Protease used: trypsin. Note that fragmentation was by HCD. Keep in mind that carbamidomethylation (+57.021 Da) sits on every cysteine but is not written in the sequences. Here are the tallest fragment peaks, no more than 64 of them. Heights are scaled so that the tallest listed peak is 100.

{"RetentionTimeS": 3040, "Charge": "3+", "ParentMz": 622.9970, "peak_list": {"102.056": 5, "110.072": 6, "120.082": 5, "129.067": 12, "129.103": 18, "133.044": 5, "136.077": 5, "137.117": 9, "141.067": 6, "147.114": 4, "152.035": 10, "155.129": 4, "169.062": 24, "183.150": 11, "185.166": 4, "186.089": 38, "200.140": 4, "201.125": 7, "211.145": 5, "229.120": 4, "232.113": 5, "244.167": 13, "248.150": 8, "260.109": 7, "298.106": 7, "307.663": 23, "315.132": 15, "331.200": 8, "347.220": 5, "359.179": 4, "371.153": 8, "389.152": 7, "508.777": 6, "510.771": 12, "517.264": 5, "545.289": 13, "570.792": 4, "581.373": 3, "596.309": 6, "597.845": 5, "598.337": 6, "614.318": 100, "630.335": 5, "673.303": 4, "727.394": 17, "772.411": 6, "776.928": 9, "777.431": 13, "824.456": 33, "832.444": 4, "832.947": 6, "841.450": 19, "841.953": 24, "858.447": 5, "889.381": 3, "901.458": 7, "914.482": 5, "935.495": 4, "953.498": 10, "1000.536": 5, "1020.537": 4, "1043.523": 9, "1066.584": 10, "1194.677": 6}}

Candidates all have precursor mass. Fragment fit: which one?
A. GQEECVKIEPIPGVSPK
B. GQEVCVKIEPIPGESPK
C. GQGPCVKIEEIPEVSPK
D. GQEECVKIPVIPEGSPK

Answer: B
Matched b and y ions stand at 7 for A, 19 for B, 5 for C and 12 for D.

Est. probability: 0.99
Assigned peaks:
614.32 y6
186.09 b2
824.46 y8
169.06 b2-NH3
841.95 y15++ isotope
307.66 y6++
841.45 y15++
129.10 y1-H2O
315.13 b3
777.43 y14++ isotope
244.17 y2
183.15 int(PI-CO)
953.50 y9
1066.58 y10
776.93 y14++
1043.52 b9
331.20 y3
298.11 b3-NH3
201.13 int(EV-CO)
260.11 int(VC)
389.15 int(EVC)
596.31 y6-H2O
832.95 y15-H2O++ isotope
1194.68 y11
102.06 E immonium
517.26 y5
914.48 b8
133.04 C(cam) immonium
232.11 int(VC-CO)
597.85 y11++
211.15 int(PI)
935.50 y9-H2O
832.44 y15-H2O++
673.30 b6
147.11 y1
570.79 b10++
229.12 int(EV)
359.18 int(VCV)